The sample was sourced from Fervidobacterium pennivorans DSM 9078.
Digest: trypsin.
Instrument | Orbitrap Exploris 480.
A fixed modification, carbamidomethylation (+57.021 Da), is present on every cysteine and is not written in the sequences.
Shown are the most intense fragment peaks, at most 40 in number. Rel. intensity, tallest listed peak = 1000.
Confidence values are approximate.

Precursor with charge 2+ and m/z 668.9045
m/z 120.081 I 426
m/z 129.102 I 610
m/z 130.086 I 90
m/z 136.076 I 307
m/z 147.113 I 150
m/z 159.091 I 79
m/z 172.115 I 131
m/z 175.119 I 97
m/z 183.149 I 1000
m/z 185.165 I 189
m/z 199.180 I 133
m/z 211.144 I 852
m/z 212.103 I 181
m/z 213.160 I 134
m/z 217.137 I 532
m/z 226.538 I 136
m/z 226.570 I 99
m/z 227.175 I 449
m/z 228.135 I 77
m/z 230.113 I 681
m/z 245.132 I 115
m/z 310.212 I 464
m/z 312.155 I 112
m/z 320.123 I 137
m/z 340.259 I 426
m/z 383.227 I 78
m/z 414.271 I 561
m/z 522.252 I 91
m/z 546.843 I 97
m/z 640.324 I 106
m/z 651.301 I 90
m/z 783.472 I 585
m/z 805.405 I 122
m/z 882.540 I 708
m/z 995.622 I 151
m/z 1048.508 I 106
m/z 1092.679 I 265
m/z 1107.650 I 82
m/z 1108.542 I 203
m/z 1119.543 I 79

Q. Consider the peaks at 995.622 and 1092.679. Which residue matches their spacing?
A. The gap comes to 97.057. The residue that fits is proline (P), residue mass 97.053.

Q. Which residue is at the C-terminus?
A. Lysine, K.

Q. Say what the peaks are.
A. 129.102 -> y1-H2O, 130.086 -> y1-NH3, 147.113 -> y1, 217.137 -> a2, 245.132 -> b2, 310.212 -> internal PIV, 414.271 -> y4, 546.843 -> y11^2+, 783.472 -> y8, 882.540 -> y9, 995.622 -> y10, 1092.679 -> y11

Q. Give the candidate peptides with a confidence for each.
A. MIPIVIGAQPGLK
Probability: 99%
Next best: none close

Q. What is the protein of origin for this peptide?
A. Uncharacterized protein (Ferpe_1990, H9UEU5), residues 308 to 320.